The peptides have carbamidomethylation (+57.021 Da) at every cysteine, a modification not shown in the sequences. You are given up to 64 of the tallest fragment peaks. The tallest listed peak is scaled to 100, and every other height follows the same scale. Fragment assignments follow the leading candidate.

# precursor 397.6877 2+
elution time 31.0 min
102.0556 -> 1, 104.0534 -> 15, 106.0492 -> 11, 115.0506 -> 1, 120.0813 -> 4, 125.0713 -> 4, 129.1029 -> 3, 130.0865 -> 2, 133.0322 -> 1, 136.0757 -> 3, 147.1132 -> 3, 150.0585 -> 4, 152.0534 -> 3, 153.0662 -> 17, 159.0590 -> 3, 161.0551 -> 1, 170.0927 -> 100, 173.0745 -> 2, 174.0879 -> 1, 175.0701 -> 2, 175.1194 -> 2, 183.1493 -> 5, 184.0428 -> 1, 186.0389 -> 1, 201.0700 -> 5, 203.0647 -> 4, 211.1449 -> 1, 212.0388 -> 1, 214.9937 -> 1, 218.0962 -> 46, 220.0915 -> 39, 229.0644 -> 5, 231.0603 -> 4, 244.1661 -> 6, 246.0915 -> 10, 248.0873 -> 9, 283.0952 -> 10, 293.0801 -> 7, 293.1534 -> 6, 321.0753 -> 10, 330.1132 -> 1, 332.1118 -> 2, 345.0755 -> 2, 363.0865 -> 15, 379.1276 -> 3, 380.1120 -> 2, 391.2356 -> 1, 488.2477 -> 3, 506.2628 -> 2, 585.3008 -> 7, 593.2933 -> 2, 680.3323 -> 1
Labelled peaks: {"y_1": 147.1132, "y_2": 244.1661, "y_3": 391.2356, "y_4": 506.2628, "y_5": 593.2933, "y_6": 680.3323, "y_1-18": 129.1029, "y_1-17": 130.0865, "y_4-18": 488.2477, "a_2": 174.0879, "imm. F": 120.0813}
Possible peptides:
1. NSSDFPK (confidence 0.90)
PTMs: none
Monoisotopic mass: 793.3606 Da
Matched intensity: 7%
Protein match: Filamin B (FLNB, A0A1D5NYG3)
Measured neutral mass: 793.361 Da

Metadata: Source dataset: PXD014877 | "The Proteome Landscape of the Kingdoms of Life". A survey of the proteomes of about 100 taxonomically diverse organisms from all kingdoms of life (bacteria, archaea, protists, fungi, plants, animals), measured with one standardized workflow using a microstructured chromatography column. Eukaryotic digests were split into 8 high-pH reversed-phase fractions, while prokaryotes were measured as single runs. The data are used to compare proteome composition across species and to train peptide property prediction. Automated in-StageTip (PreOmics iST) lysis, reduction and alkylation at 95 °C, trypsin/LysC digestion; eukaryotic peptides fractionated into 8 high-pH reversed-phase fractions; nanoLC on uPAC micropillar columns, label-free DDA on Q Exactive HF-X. Enzyme: trypsin. Spectra were acquired by HCD fragmentation.